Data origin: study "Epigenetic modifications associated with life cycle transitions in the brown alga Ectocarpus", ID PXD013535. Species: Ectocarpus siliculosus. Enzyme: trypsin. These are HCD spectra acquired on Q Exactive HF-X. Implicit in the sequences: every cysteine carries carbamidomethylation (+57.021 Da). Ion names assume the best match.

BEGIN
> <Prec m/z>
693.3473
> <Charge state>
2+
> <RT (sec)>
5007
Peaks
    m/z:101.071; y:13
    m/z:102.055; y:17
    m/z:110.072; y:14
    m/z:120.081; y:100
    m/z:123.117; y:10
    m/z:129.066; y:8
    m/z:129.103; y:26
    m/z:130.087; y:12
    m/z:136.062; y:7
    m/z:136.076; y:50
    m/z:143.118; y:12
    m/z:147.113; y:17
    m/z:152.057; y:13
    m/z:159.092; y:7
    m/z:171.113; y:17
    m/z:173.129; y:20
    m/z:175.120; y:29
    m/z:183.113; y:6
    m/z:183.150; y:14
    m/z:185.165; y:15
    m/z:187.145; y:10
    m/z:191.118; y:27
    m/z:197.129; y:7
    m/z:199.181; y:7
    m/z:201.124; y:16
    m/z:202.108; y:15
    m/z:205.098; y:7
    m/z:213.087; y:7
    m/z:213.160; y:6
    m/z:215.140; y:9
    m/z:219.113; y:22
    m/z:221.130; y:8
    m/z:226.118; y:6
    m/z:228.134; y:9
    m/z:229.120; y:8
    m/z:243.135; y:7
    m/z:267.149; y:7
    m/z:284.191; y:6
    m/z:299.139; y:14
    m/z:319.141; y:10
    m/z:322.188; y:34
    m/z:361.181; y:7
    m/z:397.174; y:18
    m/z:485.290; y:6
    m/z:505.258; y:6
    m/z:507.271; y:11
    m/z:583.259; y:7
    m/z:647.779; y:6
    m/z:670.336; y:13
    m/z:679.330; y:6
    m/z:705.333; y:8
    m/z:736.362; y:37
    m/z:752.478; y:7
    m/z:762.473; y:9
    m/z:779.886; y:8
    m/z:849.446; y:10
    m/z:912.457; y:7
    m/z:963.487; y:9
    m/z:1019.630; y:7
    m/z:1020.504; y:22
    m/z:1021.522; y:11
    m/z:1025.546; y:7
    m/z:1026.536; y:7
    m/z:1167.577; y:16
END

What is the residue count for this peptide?
12 residues long.

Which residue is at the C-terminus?
That is arginine (R).

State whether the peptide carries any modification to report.
No.

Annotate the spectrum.
- y1 +R, 175.12
- y2 +F, 322.19
- y5 +LED, 679.33
- y6 +G, 736.36
- y7 +L, 849.45
- y8 +N, 963.49
- y9 +G, 1020.50
- y10 +F, 1167.58
- b2 +AF, 219.11
- a2, 191.12
- internal FGN, 319.14
- imm E, 102.06
- imm F, 120.08

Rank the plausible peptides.
#1 AFFGNLGLEDFR (prob. 0.99)

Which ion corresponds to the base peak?
The peak at m/z 120.081 comes from imm F, that is, the immonium ion of phenylalanine.

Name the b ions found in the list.
b2.

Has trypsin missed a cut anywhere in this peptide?
None.